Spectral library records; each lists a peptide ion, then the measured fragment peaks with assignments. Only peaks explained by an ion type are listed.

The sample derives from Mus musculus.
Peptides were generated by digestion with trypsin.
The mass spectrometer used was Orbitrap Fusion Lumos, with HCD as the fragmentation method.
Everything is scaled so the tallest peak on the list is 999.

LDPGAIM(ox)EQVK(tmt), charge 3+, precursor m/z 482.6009
[376.276, 999] [y1]
[475.344, 641] [y2]
[226.119, 417] [internal-PGA]
[339.203, 285] [internal-PGAI]
[732.445, 223] [y4]
[586.376, 190] [y3-17]
[603.403, 184] [y3]
[815.482, 182] [y5-64]
[201.123, 158] [a2]
[230.170, 139] [whole tag]
[155.081, 127] [internal-PG]
[229.118, 121] [b2]
[486.238, 116] [internal-PGAIM(ox)]
[454.230, 87] [b5]
[341.145, 69] [internal-DPGA]
[277.085, 65] [internal-M(ox)E]
[615.280, 62] [internal-PGAIM(ox)E]
[714.434, 62] [y4-18]
[405.144, 45] [internal-M(ox)EQ]
[715.419, 44] [y4-17]
[567.313, 40] [b6]
[928.565, 39] [y6-64]
[879.480, 37] [y5]
[261.127, 34] [internal-IM(ox)]
[270.109, 30] [internal-DPG]
[213.087, 27] [internal-DP]
[259.075, 25] [internal-M(ox)E-18]
[242.150, 24] [internal-GAI]
[1056.622, 21] [y8-64]
[249.090, 20] [internal-M(ox)E-28]
Certainty: 0.99

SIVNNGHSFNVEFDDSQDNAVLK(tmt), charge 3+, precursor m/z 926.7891
[489.360, 999] [y2]
[376.276, 572] [y1]
[588.428, 550] [y3]
[173.128, 277] [a2]
[659.465, 232] [y4]
[888.535, 220] [y6]
[1070.500, 191] [b10]
[773.508, 182] [y5]
[230.170, 161] [whole tag]
[201.123, 141] [b2]
[1169.569, 140] [b11]
[120.081, 135] [immonium F]
[1298.611, 123] [b12]
[722.358, 89] [b7]
[809.390, 82] [b8]
[694.363, 70] [a7]
[1053.477, 68] [b10-17]
[938.447, 58] [b9-18]
[956.458, 56] [b9]
[230.077, 53] [internal-DN]
[871.510, 52] [y6-17]
[1281.593, 50] [b12-17]
[216.098, 48] [internal-SQ]
[301.115, 46] [internal-DNA]
[1152.546, 45] [b11-17]
[378.130, 44] [internal-FDD]
[999.568, 43] [y7-17]
[1141.574, 41] [a11]
[1016.593, 40] [y7]
[791.380, 38] [b8-18]
[203.066, 37] [internal-DS]
[263.103, 36] [internal-FD]
[331.125, 35] [internal-DSQ]
[318.093, 33] [internal-DDS]
[313.114, 32] [internal-DSQ-18]
[705.334, 31] [b7-17]
[214.119, 30] [internal-VN]
[756.481, 30] [y5-17]
[446.152, 30] [internal-DDSQ]
[423.173, 29] [internal-NNGH]
[1052.490, 29] [b10-18]
[1042.503, 29] [a10]
[1218.653, 29] [y9]
[792.366, 27] [b8-17]
[185.056, 27] [internal-DS-18]
Certainty: 0.99

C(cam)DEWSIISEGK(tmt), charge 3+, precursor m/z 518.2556
[649.371, 999] [y4]
[433.297, 986] [y2]
[405.107, 382] [b3]
[562.340, 319] [y3]
[276.065, 211] [b2]
[376.276, 183] [y1]
[660.208, 177] [b5-18]
[678.218, 143] [b5]
[230.170, 135] [whole tag]
[762.455, 103] [y5]
[189.087, 98] [internal-SE-28]
[544.329, 88] [y3-18]
[591.187, 72] [b4]
[217.082, 71] [internal-SE]
[631.361, 68] [y4-18]
[773.292, 65] [b6-18]
[159.092, 63] [immonium W]
[133.043, 49] [a1]
[245.077, 44] [internal-DE]
[563.192, 42] [a4]
[431.156, 36] [internal-DEW]
[387.097, 35] [b3-18]
[201.123, 31] [internal-SI]
[173.128, 30] [internal-SI-28]
[377.112, 28] [a3]
[744.445, 27] [y5-18]
[272.668, 27] [y3-18^2]
[650.223, 26] [a5]
[248.070, 25] [a2]
[791.302, 25] [b6]
[298.119, 24] [internal-EW-18]
[316.130, 23] [internal-EW]
[217.152, 22] [y2^2]
[183.113, 21] [internal-SI-18]
[274.120, 21] [internal-WS]
[256.108, 20] [internal-WS-18]
Certainty: 0.99

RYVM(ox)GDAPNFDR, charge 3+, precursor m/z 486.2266
[419.240, 999] [b3]
[674.325, 991] [b6-64]
[648.310, 958] [y5]
[551.257, 808] [y4]
[175.119, 802] [y1]
[738.324, 562] [b6]
[391.245, 529] [a3]
[534.231, 312] [y4-17]
[437.214, 287] [y3]
[212.103, 281] [internal-PN]
[320.172, 248] [b2]
[566.276, 242] [b4]
[719.346, 168] [y6]
[292.177, 162] [a2]
[283.641, 146] [b4^2]
[324.659, 139] [y5^2]
[273.119, 123] [y2-17]
[290.146, 114] [y2]
[623.296, 114] [b5]
[136.076, 110] [immonium Y]
[631.283, 109] [y5-17]
[158.092, 100] [y1-17]
[120.081, 97] [immonium F]
[474.198, 89] [internal-PNFD]
[559.298, 80] [b5-64]
[502.277, 78] [b4-64]
[420.188, 77] [y3-17]
[205.064, 74] [internal-M(ox)G]
[184.108, 73] [internal-PN-28]
[157.108, 72] [y1-18]
[320.091, 71] [internal-M(ox)GD]
[809.361, 67] [b7]
[316.146, 66] [y5-17^2]
[359.172, 62] [internal-PNF]
[745.363, 60] [b7-64]
[303.145, 57] [b2-17]
[402.214, 54] [b3-17]
Certainty: 0.99

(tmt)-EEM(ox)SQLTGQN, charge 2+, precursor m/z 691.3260
[850.380, 999] [b5]
[786.383, 674] [b5-64]
[230.170, 622] [whole tag]
[635.291, 470] [b3]
[488.256, 366] [b2]
[963.464, 324] [b6]
[899.466, 319] [b6-64]
[822.386, 315] [a5]
[722.323, 300] [b4]
[244.093, 266] [y2-17]
[301.114, 201] [y3-17]
[243.108, 196] [y2-18]
[571.292, 182] [b3-64]
[658.324, 180] [b4-64]
[935.469, 151] [a6]
[359.213, 150] [b1]
[1000.514, 127] [b7-64]
[832.370, 116] [b5-18]
[133.061, 115] [y1]
[1064.511, 106] [b7]
[460.261, 92] [a2]
[287.135, 88] [internal-TGQ]
[704.312, 85] [b4-18]
[1057.535, 82] [b8-64]
[402.162, 75] [y4-17]
[419.189, 61] [y4]
[1046.502, 56] [b7-18]
Certainty: 0.99